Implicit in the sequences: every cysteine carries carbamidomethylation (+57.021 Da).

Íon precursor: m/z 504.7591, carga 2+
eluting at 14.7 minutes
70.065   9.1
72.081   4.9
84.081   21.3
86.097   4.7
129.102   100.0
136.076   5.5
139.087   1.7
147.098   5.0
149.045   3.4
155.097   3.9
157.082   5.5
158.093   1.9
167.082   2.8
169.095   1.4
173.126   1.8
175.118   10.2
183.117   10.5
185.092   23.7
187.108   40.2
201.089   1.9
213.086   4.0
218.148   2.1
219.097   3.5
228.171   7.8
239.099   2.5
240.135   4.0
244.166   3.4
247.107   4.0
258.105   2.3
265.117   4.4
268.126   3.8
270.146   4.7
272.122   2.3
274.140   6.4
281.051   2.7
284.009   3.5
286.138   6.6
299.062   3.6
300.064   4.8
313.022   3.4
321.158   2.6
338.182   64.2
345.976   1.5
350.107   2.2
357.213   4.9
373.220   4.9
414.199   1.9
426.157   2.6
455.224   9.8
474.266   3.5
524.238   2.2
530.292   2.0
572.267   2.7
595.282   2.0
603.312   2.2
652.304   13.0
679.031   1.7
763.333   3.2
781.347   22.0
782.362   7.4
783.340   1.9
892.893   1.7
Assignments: 175.118 y1, 338.182 y2, 595.282 y5, 652.304 y6, 781.347 y7, 455.224 y8^2, 228.171 b2, 357.213 b3, 158.093 y1-17, 321.158 y2-17, 763.333 y7-18, 270.146 b6-17^2, 72.081 imm(V), 84.081 imm(K-17), 136.076 imm(Y)
Sequence: VKEGAADYR
Posterior probability: 99%
Also possible: nothing close
Modified residues: none | Chemical formula: C43H69N13O15 | Calculated mass: 1007.5036 Da | Backbone bonds with an ion: 6 of 8 | Protein's organism: Streptococcus pneumoniae | Neutral mass: 1007.504 Da | Order not shown by the fragments: A5-D7

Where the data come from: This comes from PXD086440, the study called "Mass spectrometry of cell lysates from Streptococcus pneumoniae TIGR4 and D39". Species listed for the study: Streptococcus pneumoniae TIGR4 and Streptococcus pneumoniae D39. Recorded for this sample: strain: D39; genotype: wild type; material: cell lysate; extract: size-exclusion fractions 4-5, >10 kDa, SDS-PAGE band. Proteolysis was carried out with trypsin. The peptides were measured on Q Exactive HF.